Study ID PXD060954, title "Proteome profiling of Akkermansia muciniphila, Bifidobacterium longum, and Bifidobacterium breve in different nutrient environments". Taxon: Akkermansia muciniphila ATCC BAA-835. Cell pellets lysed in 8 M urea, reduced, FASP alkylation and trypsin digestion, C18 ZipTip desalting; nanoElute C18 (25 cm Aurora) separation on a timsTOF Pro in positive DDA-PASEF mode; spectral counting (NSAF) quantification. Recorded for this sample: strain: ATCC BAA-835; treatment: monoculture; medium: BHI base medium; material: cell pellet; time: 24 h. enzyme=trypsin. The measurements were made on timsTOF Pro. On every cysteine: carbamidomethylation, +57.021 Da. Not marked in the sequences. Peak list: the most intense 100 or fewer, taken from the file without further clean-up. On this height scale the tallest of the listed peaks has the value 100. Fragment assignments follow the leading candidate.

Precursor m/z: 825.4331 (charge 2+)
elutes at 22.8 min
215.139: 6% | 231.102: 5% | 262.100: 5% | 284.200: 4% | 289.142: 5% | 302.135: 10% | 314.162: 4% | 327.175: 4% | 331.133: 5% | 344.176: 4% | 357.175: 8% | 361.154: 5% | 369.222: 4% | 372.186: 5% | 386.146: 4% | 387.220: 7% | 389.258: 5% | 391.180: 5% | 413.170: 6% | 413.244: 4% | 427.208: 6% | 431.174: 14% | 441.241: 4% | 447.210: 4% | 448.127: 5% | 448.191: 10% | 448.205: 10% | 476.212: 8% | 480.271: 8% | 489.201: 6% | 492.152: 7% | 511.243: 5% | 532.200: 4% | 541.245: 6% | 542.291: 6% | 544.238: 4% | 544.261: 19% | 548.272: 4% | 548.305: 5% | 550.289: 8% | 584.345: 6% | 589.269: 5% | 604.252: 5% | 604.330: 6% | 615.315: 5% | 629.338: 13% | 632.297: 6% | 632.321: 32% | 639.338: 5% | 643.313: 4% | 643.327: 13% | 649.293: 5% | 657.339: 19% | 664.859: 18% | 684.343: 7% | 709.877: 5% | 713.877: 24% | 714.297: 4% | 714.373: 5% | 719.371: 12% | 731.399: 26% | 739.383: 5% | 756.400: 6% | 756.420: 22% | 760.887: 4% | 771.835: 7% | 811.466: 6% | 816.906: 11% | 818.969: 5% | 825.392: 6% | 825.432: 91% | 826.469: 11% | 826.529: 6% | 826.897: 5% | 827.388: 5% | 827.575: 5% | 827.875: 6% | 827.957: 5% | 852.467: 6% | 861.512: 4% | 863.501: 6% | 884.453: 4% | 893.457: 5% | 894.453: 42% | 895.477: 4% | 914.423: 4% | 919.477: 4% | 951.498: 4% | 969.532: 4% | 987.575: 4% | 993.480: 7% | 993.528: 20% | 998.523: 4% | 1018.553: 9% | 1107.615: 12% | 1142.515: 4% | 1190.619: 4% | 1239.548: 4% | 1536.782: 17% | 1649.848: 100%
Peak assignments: {"215.139": "b2", "284.200": "int(VAL)", "302.135": "int(TEA)", "344.176": "b3", "391.180": "y3", "431.174": "y4-NH3", "448.205": "y4", "544.261": "b5", "632.321": "y6", "639.338": "b6-H2O", "657.339": "b6", "731.399": "y7", "756.420": "b7", "816.906": "precursor-NH3(2+)", "825.432": "precursor(2+)", "894.453": "y8", "919.477": "b8", "993.528": "y9", "1018.553": "b9", "1536.782": "y14"}
Candidates, best first:
1. ITEAELVYVALGEDK [very high]
Modified residues: none | Elemental formula: C74H120N16O26 | Intensity explained: 39% | Cleavages seen: 10 of 14 | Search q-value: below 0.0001 | From protein: Thioesterase superfamily protein (Amuc_0775, B2UQ75) | Species: Akkermansia muciniphila | Precursor neutral mass: 1648.852 Da